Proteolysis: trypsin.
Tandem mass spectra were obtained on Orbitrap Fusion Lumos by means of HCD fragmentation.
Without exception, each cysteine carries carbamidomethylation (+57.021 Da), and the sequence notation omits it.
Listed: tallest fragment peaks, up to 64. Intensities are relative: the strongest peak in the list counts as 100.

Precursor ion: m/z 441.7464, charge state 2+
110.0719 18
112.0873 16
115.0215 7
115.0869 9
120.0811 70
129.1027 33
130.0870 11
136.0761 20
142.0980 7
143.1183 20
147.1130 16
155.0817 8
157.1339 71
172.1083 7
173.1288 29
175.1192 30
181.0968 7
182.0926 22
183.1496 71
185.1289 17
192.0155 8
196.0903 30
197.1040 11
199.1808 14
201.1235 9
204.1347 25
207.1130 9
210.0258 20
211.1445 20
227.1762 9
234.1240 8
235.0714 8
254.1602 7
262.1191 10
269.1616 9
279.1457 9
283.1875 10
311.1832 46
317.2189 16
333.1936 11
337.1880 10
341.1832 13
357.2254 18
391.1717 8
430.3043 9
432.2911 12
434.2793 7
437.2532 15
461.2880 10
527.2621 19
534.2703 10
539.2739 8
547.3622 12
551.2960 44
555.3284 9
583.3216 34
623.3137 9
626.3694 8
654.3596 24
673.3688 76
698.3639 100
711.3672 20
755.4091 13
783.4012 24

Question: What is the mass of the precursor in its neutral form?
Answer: (m/z − 1.00728) × 2 = 881.478 Da.

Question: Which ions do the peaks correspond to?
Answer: {"y1": 175.1192, "y3": 437.2532, "y4": 551.2960, "y5": 698.3639, "b2": 185.1289, "y4-NH3": 534.2703, "a2": 157.1339, "immonium R-NH3": 112.0873, "immonium F": 120.0811, "immonium Y": 136.0761}

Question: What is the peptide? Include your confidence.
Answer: ALFNYVR
Assignment confidence: 0.95

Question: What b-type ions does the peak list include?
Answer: b2.

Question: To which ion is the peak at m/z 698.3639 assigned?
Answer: It is y5 at m/z 698.3639: the last 5 residues (FNYVR), charge 1+.

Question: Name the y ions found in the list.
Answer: y1, y3, y4 and y5.

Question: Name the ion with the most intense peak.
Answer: The peak at m/z 698.3639 comes from y5, that is, the last 5 residues (FNYVR), charge 1+.